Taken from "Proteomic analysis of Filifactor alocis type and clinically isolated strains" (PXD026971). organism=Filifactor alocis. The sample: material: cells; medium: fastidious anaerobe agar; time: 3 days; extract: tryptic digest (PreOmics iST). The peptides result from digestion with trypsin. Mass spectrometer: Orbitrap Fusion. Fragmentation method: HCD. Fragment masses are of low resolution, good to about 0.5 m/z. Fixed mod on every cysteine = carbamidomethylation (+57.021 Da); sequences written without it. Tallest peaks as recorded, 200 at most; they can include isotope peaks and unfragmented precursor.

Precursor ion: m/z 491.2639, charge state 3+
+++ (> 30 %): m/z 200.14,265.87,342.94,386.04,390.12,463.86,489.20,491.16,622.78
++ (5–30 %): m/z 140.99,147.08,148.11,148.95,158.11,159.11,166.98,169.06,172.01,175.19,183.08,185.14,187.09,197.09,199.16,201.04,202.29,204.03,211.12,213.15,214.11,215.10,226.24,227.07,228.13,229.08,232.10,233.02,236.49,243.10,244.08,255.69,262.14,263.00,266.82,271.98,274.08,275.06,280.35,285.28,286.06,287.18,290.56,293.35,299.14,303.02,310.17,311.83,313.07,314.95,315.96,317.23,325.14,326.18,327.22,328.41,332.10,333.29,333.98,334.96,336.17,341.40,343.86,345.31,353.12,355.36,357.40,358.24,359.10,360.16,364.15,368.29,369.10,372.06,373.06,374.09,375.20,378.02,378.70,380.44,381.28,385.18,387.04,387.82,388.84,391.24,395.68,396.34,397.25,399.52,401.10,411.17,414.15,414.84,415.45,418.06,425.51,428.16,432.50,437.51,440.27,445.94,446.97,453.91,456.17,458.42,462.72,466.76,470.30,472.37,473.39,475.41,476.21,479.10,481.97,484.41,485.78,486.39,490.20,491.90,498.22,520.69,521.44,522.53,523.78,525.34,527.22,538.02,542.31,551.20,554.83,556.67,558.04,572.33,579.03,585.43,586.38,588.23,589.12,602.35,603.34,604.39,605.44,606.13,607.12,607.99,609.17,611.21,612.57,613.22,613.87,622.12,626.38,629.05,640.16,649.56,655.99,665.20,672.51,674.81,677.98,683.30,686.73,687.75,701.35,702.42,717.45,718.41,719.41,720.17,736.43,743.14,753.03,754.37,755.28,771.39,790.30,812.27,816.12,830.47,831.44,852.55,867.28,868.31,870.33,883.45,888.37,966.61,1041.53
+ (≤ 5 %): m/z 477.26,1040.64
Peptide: VNIEEADVLVSAGR (99%)
Modifications: none | Formula: C62H106N18O23 | Matched intensity: 18% | Bond coverage: 9 of 13 | Protein match: Electron transfer flavoprotein FAD-binding domain protein (etfA, D6GPW9) | Protein positions: 199-212 | Taxon: Filifactor alocis
Annotated peaks: y1 (175.19), b2 or y2-H2O (214.11), y2 (232.10), y3 (303.02), b3 (327.22), b7²⁺ (386.04), y4 (390.12), y4 M+1 (391.24), b4 (456.17), y5 (489.20), y5 M+1 (490.20), y6 (602.35), y7 (701.35), b7 (771.39), b8 (870.33)